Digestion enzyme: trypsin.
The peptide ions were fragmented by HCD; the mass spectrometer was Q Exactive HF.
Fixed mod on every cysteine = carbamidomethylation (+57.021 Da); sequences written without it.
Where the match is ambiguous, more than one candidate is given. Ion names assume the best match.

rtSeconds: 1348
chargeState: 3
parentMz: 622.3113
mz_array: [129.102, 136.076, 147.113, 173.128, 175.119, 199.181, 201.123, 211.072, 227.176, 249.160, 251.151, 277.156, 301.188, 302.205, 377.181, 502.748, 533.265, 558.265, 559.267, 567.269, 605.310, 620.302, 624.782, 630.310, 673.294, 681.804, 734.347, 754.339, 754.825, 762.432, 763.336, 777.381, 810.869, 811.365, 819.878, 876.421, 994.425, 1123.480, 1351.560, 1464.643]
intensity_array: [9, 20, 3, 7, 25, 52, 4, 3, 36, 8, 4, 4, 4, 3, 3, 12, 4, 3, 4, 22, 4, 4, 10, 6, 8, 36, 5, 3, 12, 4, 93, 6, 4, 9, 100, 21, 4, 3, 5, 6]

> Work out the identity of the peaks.
y14(2+) = 819.878 | y13(2+) = 763.336 | a2 = 199.181 | y12(2+) = 681.804 | b2 = 227.176 | y1 = 175.119 | y10(2+) = 567.269 | y15(2+) = 876.421 | Y immonium = 136.076 | y13-17(2+) = 754.825 | y9(2+) = 502.748 | y11(2+) = 624.782 | y14-17(2+) = 811.365 | IY-28 internal = 249.160 | y12-17(2+) = 673.294 | y7 = 734.347 | y6 = 620.302 | y14-18(2+) = 810.869 | y5 = 533.265 | IY internal = 277.156 | y3 = 377.181 | y10-18(2+) = 558.265

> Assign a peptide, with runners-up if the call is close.
LLIYNDENRNSGVSDR (0.99)

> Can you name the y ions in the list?
y1, y3, y5, y6, y7, y9, y10, y11, y12, y13, y14 and y15.